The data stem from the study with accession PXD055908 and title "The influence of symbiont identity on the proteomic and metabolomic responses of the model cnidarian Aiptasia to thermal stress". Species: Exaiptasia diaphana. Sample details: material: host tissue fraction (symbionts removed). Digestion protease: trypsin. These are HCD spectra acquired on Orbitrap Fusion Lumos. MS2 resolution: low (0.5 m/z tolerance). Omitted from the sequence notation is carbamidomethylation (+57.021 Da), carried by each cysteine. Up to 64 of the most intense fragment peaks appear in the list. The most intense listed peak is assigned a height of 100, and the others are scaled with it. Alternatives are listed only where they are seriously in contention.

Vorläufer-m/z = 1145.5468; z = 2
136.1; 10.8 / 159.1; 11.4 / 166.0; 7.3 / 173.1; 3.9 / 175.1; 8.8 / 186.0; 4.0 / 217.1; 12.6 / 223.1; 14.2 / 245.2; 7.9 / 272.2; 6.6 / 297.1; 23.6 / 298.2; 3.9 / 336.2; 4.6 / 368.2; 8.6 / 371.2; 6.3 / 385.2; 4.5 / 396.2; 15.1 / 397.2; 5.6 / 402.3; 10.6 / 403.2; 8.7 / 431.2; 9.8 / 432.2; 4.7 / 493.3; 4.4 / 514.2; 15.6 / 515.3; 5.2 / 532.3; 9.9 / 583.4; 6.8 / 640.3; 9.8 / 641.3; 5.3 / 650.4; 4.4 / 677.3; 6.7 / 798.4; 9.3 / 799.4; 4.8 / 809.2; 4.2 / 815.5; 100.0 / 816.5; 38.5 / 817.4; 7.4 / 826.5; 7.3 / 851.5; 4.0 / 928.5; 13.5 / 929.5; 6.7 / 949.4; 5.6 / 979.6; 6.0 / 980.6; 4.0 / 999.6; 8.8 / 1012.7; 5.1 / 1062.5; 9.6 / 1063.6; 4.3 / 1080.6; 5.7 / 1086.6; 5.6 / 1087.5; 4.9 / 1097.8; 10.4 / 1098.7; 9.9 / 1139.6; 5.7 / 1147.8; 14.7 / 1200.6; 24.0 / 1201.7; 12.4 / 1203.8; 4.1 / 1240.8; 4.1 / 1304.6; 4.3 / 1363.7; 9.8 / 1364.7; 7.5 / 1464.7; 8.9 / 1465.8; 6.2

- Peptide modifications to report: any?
  The answer is yes: cyclisation to pyroglutamate on the N-terminus.

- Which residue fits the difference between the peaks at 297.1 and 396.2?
  Measured gap 99.1 versus residue mass 99.1: a match to valine (V).

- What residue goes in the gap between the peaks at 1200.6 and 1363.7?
  The two peaks differ by 163.1; this matches tyrosine (Y), residue mass 163.1.

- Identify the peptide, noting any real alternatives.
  {"(-17.03)-QGQVPFWTYGGSAIPSNDQVR": "99%"}

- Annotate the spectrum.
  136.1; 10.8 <imm(Y)> / 159.1; 11.4 <imm(W)> / 166.0; 7.3 <none> / 173.1; 3.9 <none> / 175.1; 8.8 <y1> / 186.0; 4.0 <none> / 217.1; 12.6 <none> / 223.1; 14.2 <none> / 245.2; 7.9 <none> / 272.2; 6.6 <none> / 297.1; 23.6 <b3> / 298.2; 3.9 <none> / 336.2; 4.6 <none> / 368.2; 8.6 <a4> / 371.2; 6.3 <none> / 385.2; 4.5 <y3-NH3> / 396.2; 15.1 <b4> / 397.2; 5.6 <b4 isotope> / 402.3; 10.6 <y3> / 403.2; 8.7 <none> / 431.2; 9.8 <none> / 432.2; 4.7 <none> / 493.3; 4.4 <b5> / 514.2; 15.6 <none> / 515.3; 5.2 <none> / 532.3; 9.9 <none> / 583.4; 6.8 <none> / 640.3; 9.8 <b6> / 641.3; 5.3 <b6 isotope> / 650.4; 4.4 <none> / 677.3; 6.7 <none> / 798.4; 9.3 <a7 or y7-NH3> / 799.4; 4.8 <none> / 809.2; 4.2 <b7-NH3> / 815.5; 100.0 <y7> / 816.5; 38.5 <y7 isotope> / 817.4; 7.4 <none> / 826.5; 7.3 <b7> / 851.5; 4.0 <none> / 928.5; 13.5 <y8> / 929.5; 6.7 <y8 isotope> / 949.4; 5.6 <none> / 979.6; 6.0 <none> / 980.6; 4.0 <none> / 999.6; 8.8 <y9> / 1012.7; 5.1 <none> / 1062.5; 9.6 <a9> / 1063.6; 4.3 <none> / 1080.6; 5.7 <none> / 1086.6; 5.6 <y10> / 1087.5; 4.9 <y10 isotope> / 1097.8; 10.4 <none> / 1098.7; 9.9 <none> / 1139.6; 5.7 <none> / 1147.8; 14.7 <none> / 1200.6; 24.0 <y12> / 1201.7; 12.4 <y12 isotope> / 1203.8; 4.1 <none> / 1240.8; 4.1 <none> / 1304.6; 4.3 <none> / 1363.7; 9.8 <y13> / 1364.7; 7.5 <y13 isotope> / 1464.7; 8.9 <y14> / 1465.8; 6.2 <y14 isotope>

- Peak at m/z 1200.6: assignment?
  m/z 1200.6 is identified as y12, representing the last 12 residues (GGSAIPSNDQVR), charge 1+.

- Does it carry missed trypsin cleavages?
  Missed cleavages: none.